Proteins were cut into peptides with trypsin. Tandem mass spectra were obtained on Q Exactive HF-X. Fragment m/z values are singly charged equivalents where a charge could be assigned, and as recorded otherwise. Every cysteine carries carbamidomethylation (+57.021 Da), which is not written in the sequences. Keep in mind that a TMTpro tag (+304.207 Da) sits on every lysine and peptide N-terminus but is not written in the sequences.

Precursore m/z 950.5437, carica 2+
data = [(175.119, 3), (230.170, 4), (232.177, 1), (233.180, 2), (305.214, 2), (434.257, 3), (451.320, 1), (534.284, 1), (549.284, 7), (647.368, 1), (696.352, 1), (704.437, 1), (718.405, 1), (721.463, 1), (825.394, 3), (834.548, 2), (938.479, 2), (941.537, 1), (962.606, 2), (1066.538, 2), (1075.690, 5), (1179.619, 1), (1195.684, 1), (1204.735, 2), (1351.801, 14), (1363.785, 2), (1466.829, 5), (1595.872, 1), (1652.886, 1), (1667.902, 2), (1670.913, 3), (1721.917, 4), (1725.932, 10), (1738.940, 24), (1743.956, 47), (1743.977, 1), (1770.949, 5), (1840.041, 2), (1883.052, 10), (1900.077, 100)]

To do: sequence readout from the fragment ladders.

Precursor: m/z 950.5437; charge: 2+; neutral mass: 1899.073 Da.

The y ions, taken from the C-terminus, build up from water plus a proton (19.018):
y1 175.119: +156.101 = R
y3 721.463: +546.344 = maybe K(+304.21) + N; order not shown
y4 834.548: +113.085 = L/I
y5 962.606: +128.058 = Q
y6 1075.690: +113.084 = L/I
y7 1204.735: +129.045 = E
y8 1351.801: +147.066 = F
y9 1466.829: +115.028 = D
From: last y ion; to: whole peptide (MH+); difference: 433.25 = E with the terminal +304.21

The b ions, taken from the N-terminus, build up from a proton (1.007):
b1 434.257: +433.250 = E with the terminal +304.21
b2 549.284: +115.027 = D
b3 696.352: +147.068 = F
b4 825.394: +129.042 = E
b5 938.479: +113.085 = L/I
b6 1066.538: +128.059 = Q
b7 1179.619: +113.081 = L/I
(MH+ - H2O) less the final b ion: 702.45 = an unread stretch

From these steps alone: EDFELQL<gap 546.344>R. Read L as L or I.

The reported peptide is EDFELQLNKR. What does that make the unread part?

- NK(tmtpro): calculated 546.345, observed 546.344
Calculated mass 1899.071 Da; observed 1899.073 Da.

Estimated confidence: 99%
Peak annotations:
| m/z | ion |
|---|---|
| 1900.077 | parent |
| 1351.801 | y8 |
| 549.284 | b2 |
| 1075.690 | y6 |
| 1466.829 | y9 |
| 175.119 | y1 |
| 825.394 | b4 |
| 434.257 | b1 |
| 305.214 | whole tag |
| 962.606 | y5 |
| 1066.538 | b6 |
| 834.548 | y4 |
| 1204.735 | y7 |
| 938.479 | b5 |
| 696.352 | b3 |
| 941.537 | parent-H2O^2 |
| 704.437 | y3-NH3 |
| 721.463 | y3 |
| 1179.619 | b7 |